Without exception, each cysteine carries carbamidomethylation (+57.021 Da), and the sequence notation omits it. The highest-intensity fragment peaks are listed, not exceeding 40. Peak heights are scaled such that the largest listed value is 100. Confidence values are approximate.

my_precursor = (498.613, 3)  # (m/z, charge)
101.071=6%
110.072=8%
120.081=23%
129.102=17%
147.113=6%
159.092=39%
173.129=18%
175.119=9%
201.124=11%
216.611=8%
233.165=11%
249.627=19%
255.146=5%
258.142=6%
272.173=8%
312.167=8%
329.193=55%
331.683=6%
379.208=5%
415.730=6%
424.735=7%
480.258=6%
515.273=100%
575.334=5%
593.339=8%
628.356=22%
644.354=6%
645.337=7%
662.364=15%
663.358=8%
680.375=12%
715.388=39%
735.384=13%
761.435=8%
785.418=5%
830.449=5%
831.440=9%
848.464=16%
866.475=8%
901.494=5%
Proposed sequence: QLHTLSVSLWGPR
Estimated probability: 99%
Modifications: none
Elemental formula: C68H108N20O18
Monoisotopic mass: 1492.8150 Da
Intensity explained: 79%
Organism: Mus musculus
Neutral mass: 1492.817 Da
Order not fixed by the main ion series: Q1-H3
Ion assignments: 175.119 -> y1+ | 272.173 -> y2+ | 329.193 -> y3+ | 515.273 -> y4+ | 258.142 -> y4++ | 628.356 -> y5+ | 715.388 -> y6+ | 901.494 -> y8+ | 379.208 -> b3+ | 480.258 -> b4+ | 593.339 -> b5+ | 680.375 -> b6+ | 866.475 -> b8+ | 255.146 -> y2-NH3+ | 312.167 -> y3-NH3+ | 249.627 -> y4-NH3++ | 575.334 -> b5-H2O+ | 662.364 -> b6-H2O+ | 331.683 -> b6-H2O++ | 761.435 -> b7-H2O+ | 848.464 -> b8-H2O+ | 424.735 -> b8-H2O++ | 101.071 -> a1+ | 173.129 -> internal LS-CO | 201.124 -> internal LS | 110.072 -> immonium H | 159.092 -> immonium W

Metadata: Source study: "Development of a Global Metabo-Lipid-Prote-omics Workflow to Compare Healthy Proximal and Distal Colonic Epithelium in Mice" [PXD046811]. This one is from Mus musculus. Digestion of the proteins employed trypsin. Spectra were acquired by HCD fragmentation; the instrument was Q Exactive HF-X.